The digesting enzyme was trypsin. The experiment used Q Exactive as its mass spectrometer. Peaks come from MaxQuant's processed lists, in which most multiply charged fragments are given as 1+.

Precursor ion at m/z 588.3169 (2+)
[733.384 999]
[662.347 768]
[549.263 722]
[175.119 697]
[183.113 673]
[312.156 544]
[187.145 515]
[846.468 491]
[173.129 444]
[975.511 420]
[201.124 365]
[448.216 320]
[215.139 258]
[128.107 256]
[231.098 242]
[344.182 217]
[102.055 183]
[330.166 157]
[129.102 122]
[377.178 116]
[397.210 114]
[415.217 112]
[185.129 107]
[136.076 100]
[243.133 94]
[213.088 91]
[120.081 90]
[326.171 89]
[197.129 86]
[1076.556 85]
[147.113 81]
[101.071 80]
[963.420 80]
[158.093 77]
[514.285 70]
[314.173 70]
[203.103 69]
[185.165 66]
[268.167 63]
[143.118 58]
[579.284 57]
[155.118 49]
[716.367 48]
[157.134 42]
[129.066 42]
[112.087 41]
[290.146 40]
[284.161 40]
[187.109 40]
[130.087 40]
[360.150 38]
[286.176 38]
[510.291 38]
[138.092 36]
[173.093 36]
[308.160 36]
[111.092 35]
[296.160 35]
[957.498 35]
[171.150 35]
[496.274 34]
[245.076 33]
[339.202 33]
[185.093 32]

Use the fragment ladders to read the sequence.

A neutral mass of 1174.619 Da follows from the precursor at m/z 588.3169 with charge 2+.

y series, C-terminal residue first, counted from water plus a proton (19.018):
y1 175.119: +156.101 = R
y2 290.146: +115.027 = D
y3 377.178: +87.032 = S
y4 448.216: +71.038 = A
y5 549.263: +101.047 = T
y6 662.347: +113.084 = L/I
y7 733.384: +71.037 = A
y8 846.468: +113.084 = L/I
y9 975.511: +129.043 = E
y10 1076.556: +101.045 = T
Going from the last y ion to the whole peptide (MH+): 99.07 = V

Stepping through the b ions from the N-terminus, beginning from a proton (1.007):
b2 201.124: +200.117 = a gap (could be L/I + S, or T + V, in either order)
b3 330.166: +129.042 = E
b5 514.285: +184.119 = a gap (could be A + L/I, in either order)

VTELALTASDR is the matched peptide, and its calculated mass is 1174.619 Da. The ladders do not distinguish L from I.

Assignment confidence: very strong
Assigned peaks:
| m/z | ion |
|---|---|
| 102.055 | immonium E |
| 112.087 | immonium R-NH3 |
| 157.134 | int(LA-CO) |
| 158.093 | y1-NH3 |
| 173.093 | int(TA) |
| 173.129 | a2 |
| 175.119 | y1 |
| 183.113 | b2-H2O |
| 185.129 | int(LA) |
| 187.145 | int(LT-CO) |
| 197.129 | int(LT-H2O) |
| 201.124 | b2 |
| 203.103 | int(TE-CO) |
| 213.088 | int(TE-H2O) |
| 215.139 | int(LT) |
| 231.098 | int(TE) |
| 243.133 | int(EL) |
| 268.167 | int(ALT-H2O) |
| 286.176 | int(ALT) |
| 290.146 | y2 |
| 296.160 | int(ELA-H2O) |
| 312.156 | b3-H2O |
| 314.173 | int(ELA) |
| 326.171 | int(TEL-H2O) |
| 330.166 | b3 |
| 344.182 | int(TEL) |
| 360.150 | y3-NH3 |
| 377.178 | y3 |
| 415.217 | int(TELA) |
| 448.216 | y4 |
| 496.274 | b5-H2O |
| 514.285 | b5 |
| 549.263 | y5 |
| 662.347 | y6 |
| 733.384 | y7 |
| 846.468 | y8 |
| 957.498 | y9-H2O |
| 975.511 | y9 |
| 1076.556 | y10 |